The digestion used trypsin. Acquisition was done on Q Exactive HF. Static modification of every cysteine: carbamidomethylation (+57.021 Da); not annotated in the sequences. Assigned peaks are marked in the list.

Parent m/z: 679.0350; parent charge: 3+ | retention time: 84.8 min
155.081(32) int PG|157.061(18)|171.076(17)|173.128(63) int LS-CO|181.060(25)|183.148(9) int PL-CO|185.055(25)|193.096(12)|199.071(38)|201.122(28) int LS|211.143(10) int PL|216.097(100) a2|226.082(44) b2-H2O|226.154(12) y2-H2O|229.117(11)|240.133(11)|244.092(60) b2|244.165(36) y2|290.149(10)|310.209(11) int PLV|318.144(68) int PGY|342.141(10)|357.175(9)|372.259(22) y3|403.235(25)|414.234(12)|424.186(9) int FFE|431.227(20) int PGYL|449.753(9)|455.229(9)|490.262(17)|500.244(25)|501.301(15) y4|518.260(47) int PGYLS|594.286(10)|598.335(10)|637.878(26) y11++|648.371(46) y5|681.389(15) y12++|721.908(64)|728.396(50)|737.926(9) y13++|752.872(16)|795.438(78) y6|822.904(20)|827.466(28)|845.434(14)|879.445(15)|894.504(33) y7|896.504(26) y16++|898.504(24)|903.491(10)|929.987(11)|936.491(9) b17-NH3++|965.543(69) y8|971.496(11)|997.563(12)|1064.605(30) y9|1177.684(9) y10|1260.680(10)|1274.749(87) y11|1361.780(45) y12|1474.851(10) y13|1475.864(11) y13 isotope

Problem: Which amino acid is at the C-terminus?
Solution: Lysine, i.e. K.

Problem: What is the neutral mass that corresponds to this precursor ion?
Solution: 2034.083 Da. Working: subtract the proton mass 1.00728 from the m/z, then multiply by 3.

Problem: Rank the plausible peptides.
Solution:
1. NEPGYLSPLVAVFFEKPK	0.99

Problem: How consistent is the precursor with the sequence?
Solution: The m/z should be 679.0348 in theory, so the error is +0.3 ppm.

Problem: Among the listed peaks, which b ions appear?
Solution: b2.